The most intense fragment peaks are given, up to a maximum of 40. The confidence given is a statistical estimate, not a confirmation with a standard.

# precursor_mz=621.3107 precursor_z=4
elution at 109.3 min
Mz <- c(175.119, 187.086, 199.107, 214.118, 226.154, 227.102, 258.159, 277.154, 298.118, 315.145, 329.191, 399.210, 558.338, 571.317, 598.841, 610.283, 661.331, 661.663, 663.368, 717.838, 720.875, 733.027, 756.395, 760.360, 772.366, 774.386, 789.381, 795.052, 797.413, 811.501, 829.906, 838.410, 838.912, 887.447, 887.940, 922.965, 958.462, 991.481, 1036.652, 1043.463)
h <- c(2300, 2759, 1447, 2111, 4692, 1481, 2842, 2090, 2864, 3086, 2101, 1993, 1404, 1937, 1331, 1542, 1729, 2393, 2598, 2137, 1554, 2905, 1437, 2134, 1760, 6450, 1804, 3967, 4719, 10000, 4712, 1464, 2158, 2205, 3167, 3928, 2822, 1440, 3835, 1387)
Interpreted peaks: y(1)+ = 175.12, a(2)+ = 258.16, y(10)++ = 598.84, y(17)+++ = 661.33, y(17)+++ isotope = 661.66, y(11)++ = 663.37, y(12)++ = 720.88, y(19)+++ = 733.03, y(13)++ = 756.40, y(20)+++ = 795.05, y(7)+ = 811.50, y(15)++ = 887.45, y(16)++ = 922.97, y(17)++ = 991.48, y(9)+ = 1036.65
First choice: VWNTHADFADEC(+57.02)PKPELLAIR (confidence 0.99)
Formula: C111H168N30O33S
Calculated mass: 2481.2111 Da
Error: +1.1 ppm
Explained intensity: 41%
Backbone bonds with an ion: 12 of 20
From protein: Ran-specific GTPase-activating protein (RANBP1, P43487)
Neutral mass: 2481.214 Da

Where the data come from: Species: Homo sapiens. Conditions of this sample: strain: K562; treatment: none (nuclear proteome); extract: nuclear extract, FASP digest; method: label-free, SAX fractionation; fraction: SAX pH 4. For these spectra the fragmentation method was HCD.